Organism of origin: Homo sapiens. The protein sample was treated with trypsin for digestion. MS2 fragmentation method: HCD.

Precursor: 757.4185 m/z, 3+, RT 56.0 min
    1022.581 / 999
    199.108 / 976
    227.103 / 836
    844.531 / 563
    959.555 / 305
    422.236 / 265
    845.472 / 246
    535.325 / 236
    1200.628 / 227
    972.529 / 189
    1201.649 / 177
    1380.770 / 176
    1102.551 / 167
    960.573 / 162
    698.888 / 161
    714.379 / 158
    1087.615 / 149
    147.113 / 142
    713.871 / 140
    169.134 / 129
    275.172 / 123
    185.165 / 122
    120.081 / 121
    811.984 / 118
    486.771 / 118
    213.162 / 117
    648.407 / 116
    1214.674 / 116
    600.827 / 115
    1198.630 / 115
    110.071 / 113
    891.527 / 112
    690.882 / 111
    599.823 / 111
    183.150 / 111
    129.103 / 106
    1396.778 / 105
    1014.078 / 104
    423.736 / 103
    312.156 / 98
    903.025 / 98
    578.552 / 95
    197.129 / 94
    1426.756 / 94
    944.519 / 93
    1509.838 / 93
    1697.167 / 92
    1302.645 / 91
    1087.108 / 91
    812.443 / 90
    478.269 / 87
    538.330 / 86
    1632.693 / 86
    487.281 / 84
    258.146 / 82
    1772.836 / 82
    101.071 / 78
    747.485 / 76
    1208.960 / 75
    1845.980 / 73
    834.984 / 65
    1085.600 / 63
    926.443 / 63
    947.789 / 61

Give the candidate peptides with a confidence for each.
- PEPLFRSVGNTIDPVILFQK (confident, 99%)

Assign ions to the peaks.
101.071 imm(Q), 120.081 imm(F), 129.103 y1-H2O+, 147.113 y1+, 169.134 internal PV-CO, 185.165 internal VI-CO, 197.129 internal PV, 199.108 a2+, 213.162 internal VI, 227.103 b2+, 258.146 y2-NH3+, 275.172 y2+, 312.156 internal DPV, 422.236 y3+, 535.325 y4+, 599.823 b11++, 648.407 y5+, 713.871 b13++, 747.485 y6+, 834.984 y15-H2O++, 844.531 y7+, 959.555 y8+, 1014.078 y18-NH3++, 1022.581 y18++, 1087.108 y19++, 1087.615 y19++ M+1, 1198.630 b11+, 1426.756 b13+

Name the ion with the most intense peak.
m/z 1022.581 corresponds to y18++, i.e. the last 18 residues (PLFRSVGNTIDPVILFQK), charge 2+.

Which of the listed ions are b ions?
b2, b11 and b13.